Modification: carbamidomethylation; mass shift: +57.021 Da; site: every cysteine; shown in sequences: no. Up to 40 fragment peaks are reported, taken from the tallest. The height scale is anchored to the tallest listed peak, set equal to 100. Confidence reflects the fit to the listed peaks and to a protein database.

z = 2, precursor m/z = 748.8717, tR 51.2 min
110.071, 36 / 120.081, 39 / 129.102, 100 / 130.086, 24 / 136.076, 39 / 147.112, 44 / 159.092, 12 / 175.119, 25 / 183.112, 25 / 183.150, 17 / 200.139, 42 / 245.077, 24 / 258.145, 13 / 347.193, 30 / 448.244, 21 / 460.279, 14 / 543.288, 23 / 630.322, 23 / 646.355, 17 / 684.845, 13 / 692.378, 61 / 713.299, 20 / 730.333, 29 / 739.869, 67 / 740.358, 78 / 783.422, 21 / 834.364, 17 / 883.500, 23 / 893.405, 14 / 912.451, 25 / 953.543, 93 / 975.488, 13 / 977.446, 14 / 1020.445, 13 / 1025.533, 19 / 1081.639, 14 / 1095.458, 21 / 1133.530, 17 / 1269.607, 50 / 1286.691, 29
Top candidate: QVDELEHWIAEK
Confidence in the match: very strong, 99%
Modifications: none
Formula: C67H101N17O22
Calculated mass: 1495.7307 Da
Error: -1.2 ppm
Explained intensity: 56%
Cleavages seen: 9 of 11
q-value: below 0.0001
Observed mass: 1495.729 Da
Marked peaks:
110.07 → immonium H
129.10 → y1-H2O+
130.09 → y1-NH3+
147.11 → y1+
159.09 → immonium W
200.14 → a2+
245.08 → int DE
258.15 → y2-H2O+
347.19 → y3+
460.28 → y4+
646.36 → y5+
684.85 → y11++
739.87 → prec-H2O++
740.36 → prec-NH3++
783.42 → y6+
834.36 → b7-NH3+
912.45 → y7+
1020.45 → b8-NH3+
1025.53 → y8+
1133.53 → b9-NH3+
1269.61 → y10+

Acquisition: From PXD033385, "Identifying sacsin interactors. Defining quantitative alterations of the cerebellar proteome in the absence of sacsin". The study's record names Homo sapiens and Mus musculus. Proteins were cut into peptides with trypsin. MS2 fragmentation method: HCD.